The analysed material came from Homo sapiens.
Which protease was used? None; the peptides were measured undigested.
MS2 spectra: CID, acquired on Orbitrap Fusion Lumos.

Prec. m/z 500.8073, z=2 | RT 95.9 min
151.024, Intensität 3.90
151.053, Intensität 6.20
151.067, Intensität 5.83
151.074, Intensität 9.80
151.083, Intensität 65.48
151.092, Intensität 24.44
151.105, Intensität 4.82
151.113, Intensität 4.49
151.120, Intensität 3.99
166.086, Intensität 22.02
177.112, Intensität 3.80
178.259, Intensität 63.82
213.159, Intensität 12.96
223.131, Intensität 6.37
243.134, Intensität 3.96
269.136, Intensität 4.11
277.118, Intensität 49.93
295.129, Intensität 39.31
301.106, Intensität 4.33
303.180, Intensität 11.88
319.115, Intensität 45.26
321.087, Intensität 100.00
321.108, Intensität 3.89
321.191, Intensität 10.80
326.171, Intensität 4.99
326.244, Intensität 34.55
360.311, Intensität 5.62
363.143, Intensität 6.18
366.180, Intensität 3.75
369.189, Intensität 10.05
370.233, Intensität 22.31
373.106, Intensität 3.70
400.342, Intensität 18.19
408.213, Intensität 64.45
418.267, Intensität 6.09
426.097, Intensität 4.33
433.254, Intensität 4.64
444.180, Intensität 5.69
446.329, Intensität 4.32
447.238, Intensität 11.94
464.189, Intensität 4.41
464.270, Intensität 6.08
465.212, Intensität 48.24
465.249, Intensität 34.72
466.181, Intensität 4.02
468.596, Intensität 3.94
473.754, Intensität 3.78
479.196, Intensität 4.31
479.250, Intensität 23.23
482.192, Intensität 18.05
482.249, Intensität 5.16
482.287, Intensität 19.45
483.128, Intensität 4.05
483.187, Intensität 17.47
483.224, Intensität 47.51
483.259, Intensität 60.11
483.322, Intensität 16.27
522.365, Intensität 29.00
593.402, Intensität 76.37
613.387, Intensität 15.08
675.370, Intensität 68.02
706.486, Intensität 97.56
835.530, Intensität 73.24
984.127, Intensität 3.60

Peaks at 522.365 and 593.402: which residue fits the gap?
Spacing 71.037 -> alanine (A), residue mass 71.037.

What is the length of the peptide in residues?
Number of residues: 9.

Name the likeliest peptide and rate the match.
VLLPVALEF
Conf.: high
Also possible: none found

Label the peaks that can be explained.
166.086 = y1, 295.129 = y2, 408.213 = y3, 479.250 = y4, 675.370 = y6, 213.159 = b2, 326.244 = b3, 522.365 = b5, 593.402 = b6, 706.486 = b7, 835.530 = b8, 277.118 = y2-H2O, 243.134 = internal LE

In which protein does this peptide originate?
Protein deacetylase HDAC6 (HDAC6, Q9UBN7), residues 326 to 334.